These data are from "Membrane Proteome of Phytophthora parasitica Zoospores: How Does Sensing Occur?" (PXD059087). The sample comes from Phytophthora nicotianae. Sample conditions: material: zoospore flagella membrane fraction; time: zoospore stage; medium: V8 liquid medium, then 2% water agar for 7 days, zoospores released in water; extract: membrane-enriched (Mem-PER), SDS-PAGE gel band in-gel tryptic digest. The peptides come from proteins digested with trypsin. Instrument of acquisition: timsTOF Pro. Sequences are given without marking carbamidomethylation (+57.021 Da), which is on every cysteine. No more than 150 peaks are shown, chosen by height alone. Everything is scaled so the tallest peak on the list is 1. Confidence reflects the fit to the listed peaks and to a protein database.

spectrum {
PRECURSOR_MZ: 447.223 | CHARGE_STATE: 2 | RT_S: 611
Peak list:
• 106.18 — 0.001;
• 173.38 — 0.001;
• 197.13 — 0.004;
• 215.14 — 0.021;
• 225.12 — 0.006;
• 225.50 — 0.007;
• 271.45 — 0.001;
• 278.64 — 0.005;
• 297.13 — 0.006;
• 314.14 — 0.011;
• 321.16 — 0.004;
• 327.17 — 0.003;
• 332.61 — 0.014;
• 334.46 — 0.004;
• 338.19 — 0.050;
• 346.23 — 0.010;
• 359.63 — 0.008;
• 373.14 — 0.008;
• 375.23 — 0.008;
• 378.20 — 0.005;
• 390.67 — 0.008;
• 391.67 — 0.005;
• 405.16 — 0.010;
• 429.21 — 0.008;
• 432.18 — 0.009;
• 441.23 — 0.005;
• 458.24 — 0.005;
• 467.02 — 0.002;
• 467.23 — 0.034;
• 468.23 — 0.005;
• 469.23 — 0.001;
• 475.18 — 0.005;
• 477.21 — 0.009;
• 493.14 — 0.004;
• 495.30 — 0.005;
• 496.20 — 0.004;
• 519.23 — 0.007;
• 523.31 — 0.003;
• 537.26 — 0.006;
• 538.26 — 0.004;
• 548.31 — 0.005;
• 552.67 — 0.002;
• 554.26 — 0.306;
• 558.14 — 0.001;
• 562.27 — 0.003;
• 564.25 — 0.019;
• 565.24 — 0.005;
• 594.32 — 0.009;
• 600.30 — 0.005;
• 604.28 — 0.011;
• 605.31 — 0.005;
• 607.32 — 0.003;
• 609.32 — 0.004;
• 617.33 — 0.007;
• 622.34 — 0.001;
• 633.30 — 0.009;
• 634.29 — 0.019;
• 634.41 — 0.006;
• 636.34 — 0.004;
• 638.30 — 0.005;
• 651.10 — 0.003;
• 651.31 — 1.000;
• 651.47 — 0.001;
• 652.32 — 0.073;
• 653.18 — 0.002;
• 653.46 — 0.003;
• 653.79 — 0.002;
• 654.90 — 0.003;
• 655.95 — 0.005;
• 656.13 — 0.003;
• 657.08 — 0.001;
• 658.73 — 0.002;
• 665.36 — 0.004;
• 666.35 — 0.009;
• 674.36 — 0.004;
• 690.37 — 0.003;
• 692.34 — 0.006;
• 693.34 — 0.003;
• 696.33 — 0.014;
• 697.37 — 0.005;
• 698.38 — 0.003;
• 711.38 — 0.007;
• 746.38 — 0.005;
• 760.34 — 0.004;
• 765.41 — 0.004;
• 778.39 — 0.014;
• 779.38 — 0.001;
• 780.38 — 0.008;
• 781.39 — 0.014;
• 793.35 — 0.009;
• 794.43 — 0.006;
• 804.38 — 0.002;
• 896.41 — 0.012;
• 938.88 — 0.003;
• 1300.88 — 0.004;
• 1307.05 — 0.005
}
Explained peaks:
215.14 → a2
225.12 → b2-H2O
321.16 → y2-NH3
338.19 → y2
467.23 → y3
468.23 → y3 M+1
469.23 → y3 M+2
554.26 → y4
633.30 → y5-H2O
634.29 → y5-NH3
651.31 → y5
652.32 → y5 M+1
746.38 → y6-H2O
Candidate: EIPSEYR (99%)
Mods: none
Elemental formula: C39H60N10O14
Theoretical neutral mass: 892.4290 Da
Share of listed intensity explained: 77%
From protein: Uncharacterized protein (AM587_10014799, W2N935)
Taxon: Phytophthora nicotianae
Neutral mass: 892.431 Da